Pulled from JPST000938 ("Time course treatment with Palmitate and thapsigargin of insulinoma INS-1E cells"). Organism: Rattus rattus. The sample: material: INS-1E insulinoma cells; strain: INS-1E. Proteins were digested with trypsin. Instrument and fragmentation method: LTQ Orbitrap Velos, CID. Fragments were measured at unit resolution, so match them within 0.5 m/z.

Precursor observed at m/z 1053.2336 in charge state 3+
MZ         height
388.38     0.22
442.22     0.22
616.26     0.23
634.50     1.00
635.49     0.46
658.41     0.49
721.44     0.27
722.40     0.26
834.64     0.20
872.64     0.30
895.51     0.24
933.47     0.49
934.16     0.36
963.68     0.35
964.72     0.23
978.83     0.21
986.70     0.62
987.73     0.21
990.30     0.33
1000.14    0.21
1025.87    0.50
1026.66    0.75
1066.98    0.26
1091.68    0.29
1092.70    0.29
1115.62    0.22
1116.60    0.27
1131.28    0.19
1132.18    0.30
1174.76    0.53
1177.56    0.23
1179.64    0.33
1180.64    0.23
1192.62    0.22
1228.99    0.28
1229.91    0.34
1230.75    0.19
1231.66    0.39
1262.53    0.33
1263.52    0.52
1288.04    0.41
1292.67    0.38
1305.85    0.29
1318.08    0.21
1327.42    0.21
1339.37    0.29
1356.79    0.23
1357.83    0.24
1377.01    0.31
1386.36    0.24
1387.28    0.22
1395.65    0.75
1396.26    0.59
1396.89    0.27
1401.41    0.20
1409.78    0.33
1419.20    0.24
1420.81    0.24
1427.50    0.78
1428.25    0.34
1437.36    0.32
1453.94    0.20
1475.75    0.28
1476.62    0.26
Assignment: [iTRAQ8plex]-TLDSLEQTIK[iTRAQ8plex]QLENTISEM[Oxidation]SPR
Reliability: 0.99
Could also be: n/a
Modifications: an iTRAQ 8-plex tag on the N-terminus, an iTRAQ 8-plex tag on K10 and oxidation on M19 | Theoretical neutral mass: 3156.6798 Da | Precursor mass error: -0.3 ppm | Share of listed intensity explained: 32% | Backbone bonds with an ion: 13 of 21 | Residues whose order the peaks leave open: L2-D3, E13-I16, E18-R22
Fragment assignments:
m/z 722.40: y6
m/z 1179.64: y10
m/z 1292.67: y11
m/z 1420.81: y12
m/z 1377.01: y21^2
m/z 634.50: b3
m/z 721.44: b4
m/z 834.64: b5
m/z 963.68: b6
m/z 1091.68: b7
m/z 1192.62: b8
m/z 1305.85: b9
m/z 933.47: b11^2
m/z 990.30: b12^2
m/z 1262.53: b17^2
m/z 1174.76: b8-18
m/z 635.49: b3 13C
m/z 964.72: b6 13C
m/z 1180.64: y10 13C